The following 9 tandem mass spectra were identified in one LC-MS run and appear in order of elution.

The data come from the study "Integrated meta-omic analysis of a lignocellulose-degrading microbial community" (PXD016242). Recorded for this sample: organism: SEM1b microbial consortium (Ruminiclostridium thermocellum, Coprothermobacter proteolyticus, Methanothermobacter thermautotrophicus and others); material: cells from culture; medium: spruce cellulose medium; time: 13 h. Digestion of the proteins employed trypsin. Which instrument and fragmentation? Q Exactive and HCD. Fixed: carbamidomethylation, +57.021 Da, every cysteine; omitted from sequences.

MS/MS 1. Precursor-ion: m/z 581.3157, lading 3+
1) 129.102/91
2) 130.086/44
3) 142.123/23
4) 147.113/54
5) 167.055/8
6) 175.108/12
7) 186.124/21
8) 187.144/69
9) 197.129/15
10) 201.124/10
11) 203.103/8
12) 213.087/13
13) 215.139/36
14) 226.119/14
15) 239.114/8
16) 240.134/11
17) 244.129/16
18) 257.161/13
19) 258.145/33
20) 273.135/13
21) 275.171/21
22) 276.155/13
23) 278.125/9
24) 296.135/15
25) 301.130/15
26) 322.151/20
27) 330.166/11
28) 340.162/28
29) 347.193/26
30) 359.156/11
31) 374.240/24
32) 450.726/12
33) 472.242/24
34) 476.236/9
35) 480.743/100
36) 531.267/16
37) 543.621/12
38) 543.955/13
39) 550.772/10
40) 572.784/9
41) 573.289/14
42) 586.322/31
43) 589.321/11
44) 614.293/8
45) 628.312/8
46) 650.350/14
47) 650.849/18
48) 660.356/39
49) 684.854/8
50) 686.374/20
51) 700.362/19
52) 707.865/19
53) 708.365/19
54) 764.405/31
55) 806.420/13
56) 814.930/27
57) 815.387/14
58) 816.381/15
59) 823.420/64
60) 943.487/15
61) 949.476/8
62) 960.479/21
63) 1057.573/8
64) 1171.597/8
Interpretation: ITLDKDLKDNPDVQK
Est. probability: 0.99
Also possible: none
Elemental formula: C75H128N20O27
Theoretical neutral mass: 1740.9258 Da
Protein's organism: Coprothermobacter proteolyticus
Assignments: y1-H2O 129.102; a2 187.144; y1 147.113; y1-NH3 130.086; b2 215.139; y2-NH3 258.145; y5 586.322; y13(2+) 764.405; y14(2+) 814.930; y8(2+) 472.242; y3 374.240; y2 275.171; b6 686.374; y12(2+)+i 708.365; y12(2+) 707.865; y6 700.362; y11(2+)+i 650.849; b2-H2O 197.129; y8 943.487; y11(2+) 650.350; y7 815.387; y2-H2O 257.161; y14(3+)+i 543.955; y14-NH3(2+) 806.420; y14(3+) 543.621; internal DKD 359.156; internal TLD 330.166; y10 1171.597; b12(2+) 684.854
Apparently also in the isolation window: TTHYALEAEK/2 at m/z 581.79, with b2 203.103; y2 276.155; b3 340.162; y3 347.193; y4 476.236; y5 589.321; y6 660.356; y7 823.420; y8 960.479

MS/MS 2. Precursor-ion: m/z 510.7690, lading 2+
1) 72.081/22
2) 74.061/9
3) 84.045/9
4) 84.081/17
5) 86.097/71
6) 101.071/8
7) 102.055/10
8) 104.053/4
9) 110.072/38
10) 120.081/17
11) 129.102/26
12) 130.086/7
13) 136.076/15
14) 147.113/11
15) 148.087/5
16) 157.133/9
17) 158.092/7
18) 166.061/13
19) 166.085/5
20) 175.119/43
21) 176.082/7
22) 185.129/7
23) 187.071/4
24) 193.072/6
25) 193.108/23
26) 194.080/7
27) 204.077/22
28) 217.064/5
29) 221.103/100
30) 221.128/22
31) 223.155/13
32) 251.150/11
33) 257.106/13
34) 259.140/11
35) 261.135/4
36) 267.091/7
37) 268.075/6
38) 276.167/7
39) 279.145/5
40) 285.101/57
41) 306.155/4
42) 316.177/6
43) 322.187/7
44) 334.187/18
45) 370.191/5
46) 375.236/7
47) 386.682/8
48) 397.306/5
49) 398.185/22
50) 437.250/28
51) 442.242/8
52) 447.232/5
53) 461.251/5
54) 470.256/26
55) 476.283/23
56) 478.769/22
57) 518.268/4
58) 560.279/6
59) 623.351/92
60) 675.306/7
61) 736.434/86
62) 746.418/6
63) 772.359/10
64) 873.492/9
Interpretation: M(+15.99)HIFTVTR
Est. probability: 0.99
Also possible: none
Elemental formula: C45H73N13O12S
Theoretical neutral mass: 1019.5222 Da
Assignments: b2-CH4SO 221.103; y5 623.351; y6 736.434; imm. L/I 86.097; b2 285.101; y1 175.119; imm. H 110.072; y7(2+) 437.250; y4 476.283; b3 398.185; p-CH4SO(2+) 478.769; imm. V 72.081; b3-CH4SO 334.187; imm. F 120.081; a2 257.106; internal HI-CO 223.155; internal HI 251.150; y2-NH3 259.140; imm. T 74.061; y7 873.492; y3 375.236; b2-H2O 267.091; y2 276.167; y1-NH3 158.092; a3 370.191; imm. M 104.053

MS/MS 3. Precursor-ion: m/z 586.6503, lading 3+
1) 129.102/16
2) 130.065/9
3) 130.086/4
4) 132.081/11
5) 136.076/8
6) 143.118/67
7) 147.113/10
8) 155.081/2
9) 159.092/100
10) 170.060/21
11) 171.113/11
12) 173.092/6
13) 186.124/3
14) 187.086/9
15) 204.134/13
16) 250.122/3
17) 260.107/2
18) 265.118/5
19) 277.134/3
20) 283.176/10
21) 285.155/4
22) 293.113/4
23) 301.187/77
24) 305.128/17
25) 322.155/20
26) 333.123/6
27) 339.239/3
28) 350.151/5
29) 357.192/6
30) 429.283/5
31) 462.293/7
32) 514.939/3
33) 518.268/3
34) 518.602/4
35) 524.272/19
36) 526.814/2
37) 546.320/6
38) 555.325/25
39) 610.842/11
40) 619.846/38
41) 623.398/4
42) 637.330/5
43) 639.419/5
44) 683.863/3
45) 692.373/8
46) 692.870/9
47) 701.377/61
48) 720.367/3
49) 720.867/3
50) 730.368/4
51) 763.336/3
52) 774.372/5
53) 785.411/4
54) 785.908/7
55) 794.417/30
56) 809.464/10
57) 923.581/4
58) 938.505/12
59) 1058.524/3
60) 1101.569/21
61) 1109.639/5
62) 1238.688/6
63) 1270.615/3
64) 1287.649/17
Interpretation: GIWYEGEQRPLKPGK
Est. probability: 0.99
Also possible: none
Elemental formula: C81H124N22O22
Theoretical neutral mass: 1756.9261 Da
Protein's organism: Coprothermobacter proteolyticus
Assignments: imm. W 159.092; y3 301.187; a2 143.118; y12(2+) 701.377; y11(2+) 619.846; y13(2+) 794.417; y10(2+) 555.325; internal WY-CO 322.155; y1-H2O 129.102; y2 204.134; y11-H2O(2+) 610.842; b2 171.113; y3-H2O 283.176; y1 147.113; y12-NH3(2+) 692.870; imm. Y 136.076; y12-H2O(2+) 692.373; y8(2+) 462.293; y13-NH3(2+) 785.908; b3 357.192; y11 1238.688; y10-H2O(2+) 546.320; y10 1109.639; internal YE-CO 265.118; y6 639.419; internal WY 350.151; y4 429.283; y1-NH3 130.086; internal YE 293.113; y13-H2O(2+) 785.411; y8 923.581; b12-NH3(2+) 720.867; y2-H2O 186.124; internal PLK 339.239; internal PG 155.081; y9(2+) 526.814

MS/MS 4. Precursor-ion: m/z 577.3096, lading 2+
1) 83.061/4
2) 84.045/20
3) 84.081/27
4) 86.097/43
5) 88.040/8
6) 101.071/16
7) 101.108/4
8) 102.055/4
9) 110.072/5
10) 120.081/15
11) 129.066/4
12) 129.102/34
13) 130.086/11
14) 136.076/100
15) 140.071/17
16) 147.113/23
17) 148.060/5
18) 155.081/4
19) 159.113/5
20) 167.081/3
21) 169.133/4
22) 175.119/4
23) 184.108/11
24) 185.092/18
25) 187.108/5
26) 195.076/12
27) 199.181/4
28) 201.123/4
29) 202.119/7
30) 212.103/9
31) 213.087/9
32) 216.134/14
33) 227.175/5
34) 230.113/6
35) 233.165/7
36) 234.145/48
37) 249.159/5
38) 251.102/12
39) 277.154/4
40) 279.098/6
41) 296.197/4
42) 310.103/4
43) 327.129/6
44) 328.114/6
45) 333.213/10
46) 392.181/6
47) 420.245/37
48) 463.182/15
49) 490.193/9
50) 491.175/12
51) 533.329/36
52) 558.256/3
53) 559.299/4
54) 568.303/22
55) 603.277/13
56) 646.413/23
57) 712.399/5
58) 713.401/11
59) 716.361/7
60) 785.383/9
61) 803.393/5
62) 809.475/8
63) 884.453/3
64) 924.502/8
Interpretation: QTDYIISVSK
Est. probability: 0.99
Also possible: none
Elemental formula: C51H84N12O18
Theoretical neutral mass: 1152.6027 Da
Protein's organism: Thermoclostridium stercorarium
Assignments: imm. Y 136.076; y2 234.145; imm. L/I 86.097; y4 420.245; y5 533.329; y1-H2O 129.102; imm. K-NH3 84.081; y6 646.413; y1 147.113; p-H2O(2+) 568.303; imm. Q-NH3 84.045; a1 101.071; y2-H2O 216.134; b5-H2O 603.277; b4-NH3 491.175; internal DY-CO 251.102; y1-NH3 130.086; y3 333.213; b4-H2O 490.193; b2-H2O 212.103; b2-NH3 213.087; y7 809.475; y8 924.502; imm. D 88.040; b6-H2O 716.361; a2 202.119; b2 230.113; internal DY 279.098; b3-H2O 327.129; internal DYI 392.181; b3-NH3 328.114; b7-H2O 803.393; internal SV-CO 159.113; internal SV 187.108; internal II 227.175; internal YI-CO 249.159; internal IS 201.123; internal II-CO 199.181; internal YI 277.154; imm. K 101.108

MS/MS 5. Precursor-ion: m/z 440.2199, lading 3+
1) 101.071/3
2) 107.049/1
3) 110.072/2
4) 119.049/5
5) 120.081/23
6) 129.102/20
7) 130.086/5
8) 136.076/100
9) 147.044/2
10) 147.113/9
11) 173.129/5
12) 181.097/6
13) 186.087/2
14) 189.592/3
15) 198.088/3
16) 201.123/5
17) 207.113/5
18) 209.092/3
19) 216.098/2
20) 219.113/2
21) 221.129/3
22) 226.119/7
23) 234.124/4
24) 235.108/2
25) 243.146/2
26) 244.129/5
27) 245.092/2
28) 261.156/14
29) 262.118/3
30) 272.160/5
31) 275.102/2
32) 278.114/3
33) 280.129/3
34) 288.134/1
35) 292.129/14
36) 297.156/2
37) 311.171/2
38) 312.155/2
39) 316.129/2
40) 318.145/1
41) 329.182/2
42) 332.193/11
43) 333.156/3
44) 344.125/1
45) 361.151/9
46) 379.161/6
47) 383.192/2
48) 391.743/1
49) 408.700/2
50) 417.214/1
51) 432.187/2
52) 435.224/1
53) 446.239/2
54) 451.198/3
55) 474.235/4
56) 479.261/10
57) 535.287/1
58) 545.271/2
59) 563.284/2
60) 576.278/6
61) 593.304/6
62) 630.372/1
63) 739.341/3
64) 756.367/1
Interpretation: YQSLAYNFANK
Est. probability: 0.99
Also possible: none
Elemental formula: C61H87N15O18
Theoretical neutral mass: 1317.6354 Da
Protein's organism: Acetivibrio thermocellus
Assignments: imm. Y 136.076; imm. F 120.081; y1-H2O 129.102; b2 292.129; y2 261.156; y3 332.193; y4 479.261; y1 147.113; b3-H2O 361.151; y5-NH3 576.278; b3 379.161; y5 593.304; internal AY-CO 207.113; internal SL-CO 173.129; internal SL 201.123; y1-NH3 130.086; internal SLA 272.160; y2-NH3 244.129; internal NF-CO 234.124; b4-H2O 474.235; imm. Q 101.071; internal YN 278.114; internal NF 262.118; y6-NH3 739.341; internal QS-H2O 198.088; internal NFA 333.156; b2-NH3 275.102; internal AY 235.108; internal FA 219.113; y5(2+) 297.156; internal QSL-H2O 311.171; b5 563.284; internal QS 216.098; y2-H2O 243.146; b5-H2O 545.271; internal AN 186.087; internal QSL 329.182; internal SLAY 435.224; a5 535.287; y6 756.367

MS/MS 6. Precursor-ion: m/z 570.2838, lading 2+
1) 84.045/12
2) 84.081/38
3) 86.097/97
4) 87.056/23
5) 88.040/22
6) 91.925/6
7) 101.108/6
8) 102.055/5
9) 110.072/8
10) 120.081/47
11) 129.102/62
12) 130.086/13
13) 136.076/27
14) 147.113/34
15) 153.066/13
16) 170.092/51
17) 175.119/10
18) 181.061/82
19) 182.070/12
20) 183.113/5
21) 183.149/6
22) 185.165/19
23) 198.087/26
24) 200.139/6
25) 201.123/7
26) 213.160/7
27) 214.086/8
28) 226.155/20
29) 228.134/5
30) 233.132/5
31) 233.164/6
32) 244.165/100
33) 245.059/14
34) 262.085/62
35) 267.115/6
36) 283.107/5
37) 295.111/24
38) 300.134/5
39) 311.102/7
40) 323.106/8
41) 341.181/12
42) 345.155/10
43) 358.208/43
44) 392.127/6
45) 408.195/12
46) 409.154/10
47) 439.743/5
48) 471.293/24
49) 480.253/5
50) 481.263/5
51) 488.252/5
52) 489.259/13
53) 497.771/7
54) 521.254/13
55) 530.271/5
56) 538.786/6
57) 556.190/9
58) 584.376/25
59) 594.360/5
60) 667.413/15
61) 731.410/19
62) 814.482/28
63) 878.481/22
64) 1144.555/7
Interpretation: NM(+15.99)FM(+15.99)ILNPK
Est. probability: 0.99
Also possible: none
Elemental formula: C50H82N12O14S2
Theoretical neutral mass: 1138.5515 Da
Protein's organism: Acetivibrio thermocellus
Assignments: y2 244.165; imm. L/I 86.097; b2 262.085; y1-H2O 129.102; imm. F 120.081; y3 358.208; imm. K-NH3 84.081; y1 147.113; y7-CH4SO 814.482; b2-CH4SO 198.087; y5 584.376; y4 471.293; internal M(+15.99)F 295.111; a1 87.056; y7 878.481; y2-H2O 226.155; y6 731.410; y6-CH4SO 667.413; b2-NH3 245.059; y1-NH3 130.086; y3-NH3 341.181; internal FM(+15.99)I 408.195; b3 409.154; b3-CH4SO 345.155; b4 556.190; internal LN-CO 200.139; b3-NH3 392.127; internal M(+15.99)F-CO 267.115; imm. K 101.108; y7(2+) 439.743; internal M(+15.99)ILN 488.252; internal LN 228.134

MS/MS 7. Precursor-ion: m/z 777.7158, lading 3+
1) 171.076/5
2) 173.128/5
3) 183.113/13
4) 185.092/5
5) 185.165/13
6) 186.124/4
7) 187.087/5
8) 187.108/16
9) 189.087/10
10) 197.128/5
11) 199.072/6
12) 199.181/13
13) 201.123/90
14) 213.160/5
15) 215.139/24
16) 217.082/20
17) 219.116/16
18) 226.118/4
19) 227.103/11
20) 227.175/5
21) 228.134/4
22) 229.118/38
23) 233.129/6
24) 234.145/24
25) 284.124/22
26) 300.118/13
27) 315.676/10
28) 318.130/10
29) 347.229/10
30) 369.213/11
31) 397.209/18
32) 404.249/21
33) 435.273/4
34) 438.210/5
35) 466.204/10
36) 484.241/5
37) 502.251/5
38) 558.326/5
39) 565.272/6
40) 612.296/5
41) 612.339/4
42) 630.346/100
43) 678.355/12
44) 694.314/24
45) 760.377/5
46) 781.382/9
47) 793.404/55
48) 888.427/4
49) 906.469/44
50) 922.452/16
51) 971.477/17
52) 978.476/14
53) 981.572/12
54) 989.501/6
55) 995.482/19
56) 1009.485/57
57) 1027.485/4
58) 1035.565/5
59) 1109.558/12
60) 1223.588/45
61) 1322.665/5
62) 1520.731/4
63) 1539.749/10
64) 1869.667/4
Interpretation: DIVDNHVITTDVSEYPEGLSK
Est. probability: 0.99
Also possible: none
Elemental formula: C101H159N25O38
Theoretical neutral mass: 2330.1278 Da
Protein's organism: Acetivibrio thermocellus
Assignments: y6 630.346; a2 201.123; y9 1009.485; y7 793.404; b11 1223.588; b8 906.469; b2 229.118; b6 694.314; internal IT 215.139; y2 234.145; internal PEG 284.124; y4 404.249; internal TD 217.082; y7(2+) 397.209; internal VS 187.108; y8 922.452; internal IV-CO 185.165; internal TTD-H2O 300.118; internal PE 227.103; internal VDNH 466.204; internal TD-CO 189.087; internal TTD 318.130; y6(2+) 315.676; y3 347.229; b9-H2O 989.501; internal TD-H2O 199.072; internal IT-H2O 197.128; b12 1322.665; internal PEGLS 484.241; internal IV 213.160; b11(2+) 612.296; b14-H2O 1520.731; y6-H2O 612.339

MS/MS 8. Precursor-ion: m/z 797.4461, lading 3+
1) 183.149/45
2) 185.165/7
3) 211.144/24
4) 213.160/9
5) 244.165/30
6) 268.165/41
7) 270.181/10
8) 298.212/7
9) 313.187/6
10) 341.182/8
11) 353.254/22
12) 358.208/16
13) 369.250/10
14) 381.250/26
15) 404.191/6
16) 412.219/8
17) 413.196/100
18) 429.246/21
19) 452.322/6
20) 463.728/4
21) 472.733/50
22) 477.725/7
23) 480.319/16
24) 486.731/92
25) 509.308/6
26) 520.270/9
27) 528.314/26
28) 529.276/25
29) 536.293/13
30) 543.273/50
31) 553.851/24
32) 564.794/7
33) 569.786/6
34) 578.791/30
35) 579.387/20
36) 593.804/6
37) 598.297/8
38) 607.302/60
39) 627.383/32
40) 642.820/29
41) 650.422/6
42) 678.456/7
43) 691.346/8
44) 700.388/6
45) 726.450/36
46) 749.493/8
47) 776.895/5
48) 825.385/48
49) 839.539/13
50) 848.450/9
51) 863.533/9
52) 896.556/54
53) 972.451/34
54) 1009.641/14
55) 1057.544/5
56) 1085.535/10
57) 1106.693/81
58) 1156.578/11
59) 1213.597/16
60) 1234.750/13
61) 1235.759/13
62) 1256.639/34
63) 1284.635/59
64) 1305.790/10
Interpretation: IREHSSDFLAGAPLGIVVVANPK
Est. probability: 0.99
Also possible: none
Elemental formula: C108H176N30O31
Theoretical neutral mass: 2389.3118 Da
Protein's organism: Acetivibrio thermocellus
Assignments: b7(2+) 413.196; b8(2+) 486.731; y11 1106.693; b11(2+) 607.302; b12 1284.635; y9 896.556; b9(2+) 543.273; b7 825.385; internal PL-CO 183.149; internal PLG 268.165; y7 726.450; a12 1256.639; b8 972.451; y6 627.383; b10(2+) 578.791; y2 244.165; b12(2+) 642.820; y5 528.314; internal PLGI 381.250; y11(2+) 553.851; internal PL 211.144; y4 429.246; internal PLGIVV 579.387; internal PLGIV 480.319; y3 358.208; b11 1213.597; y10 1009.641; y13+i 1235.759; y8 839.539; b4 536.293; y13 1234.750; b10 1156.578; internal GIV 270.181; internal GIVV 369.250; y14 1305.790; b9 1085.535; internal IV 213.160; b11-H2O(2+) 598.297; y4-NH3 412.219; b13(2+) 691.346; y3-NH3 341.182; internal IV-CO 185.165; b8-H2O(2+) 477.725; internal VVV 298.212; b7-H2O(2+) 404.191; b10-H2O(2+) 569.786; internal LAGA 313.187; a9 1057.544

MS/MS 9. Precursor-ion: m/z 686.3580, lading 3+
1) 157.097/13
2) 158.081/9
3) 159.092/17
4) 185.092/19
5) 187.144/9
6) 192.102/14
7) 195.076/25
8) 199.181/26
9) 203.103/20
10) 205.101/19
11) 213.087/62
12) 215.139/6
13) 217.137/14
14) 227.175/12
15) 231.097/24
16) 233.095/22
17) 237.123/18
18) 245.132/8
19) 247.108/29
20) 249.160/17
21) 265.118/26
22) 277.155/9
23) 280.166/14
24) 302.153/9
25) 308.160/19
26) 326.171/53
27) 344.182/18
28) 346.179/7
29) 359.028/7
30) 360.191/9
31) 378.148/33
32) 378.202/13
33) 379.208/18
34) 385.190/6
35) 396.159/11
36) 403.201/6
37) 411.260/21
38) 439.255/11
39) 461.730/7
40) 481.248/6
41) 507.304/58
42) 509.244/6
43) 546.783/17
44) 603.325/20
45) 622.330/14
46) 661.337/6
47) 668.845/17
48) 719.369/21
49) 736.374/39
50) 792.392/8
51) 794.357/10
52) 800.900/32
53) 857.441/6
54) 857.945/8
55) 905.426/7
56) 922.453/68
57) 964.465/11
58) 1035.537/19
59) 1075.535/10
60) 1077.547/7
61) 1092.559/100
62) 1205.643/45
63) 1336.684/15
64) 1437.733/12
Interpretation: ETLIYTMLGLWNDGFRK
Est. probability: 0.99
Also possible: none
Elemental formula: C95H145N23O26S
Theoretical neutral mass: 2056.0452 Da
Protein's organism: Thermoclostridium stercorarium
Assignments: y9 1092.559; y7 922.453; b2-H2O 213.087; y4 507.304; b3-H2O 326.171; y10 1205.643; y6 736.374; internal YTM-H2O 378.148; y13(2+) 800.900; internal YT-H2O 247.108; internal LI-CO 199.181; internal YT 265.118; b2 231.097; internal TM 233.095; y12(2+) 719.369; y10(2+) 603.325; a2 203.103; y8 1035.537; internal TM-CO 205.101; b3 344.182; internal YT-CO 237.123; y9(2+) 546.783; internal IY-CO 249.160; imm. W 159.092; y11(2+) 668.845; y11 1336.684; internal ML-CO 217.137; y5 622.330; internal IYT 378.202; internal LI 227.175; y12 1437.733; b4-H2O 439.255; internal YTM 396.159; y9-NH3 1075.535; internal TL-CO 187.144; internal IYT-H2O 360.191; internal IY 277.155; internal MLG 302.153; y13-NH3(2+) 792.392; y14(2+)+i 857.945; internal ML 245.132; y7-NH3 905.426; y7(2+) 461.730; internal TML 346.179; internal TL 215.139; internal IYTM 509.244; internal TMLG 403.201; y14(2+) 857.441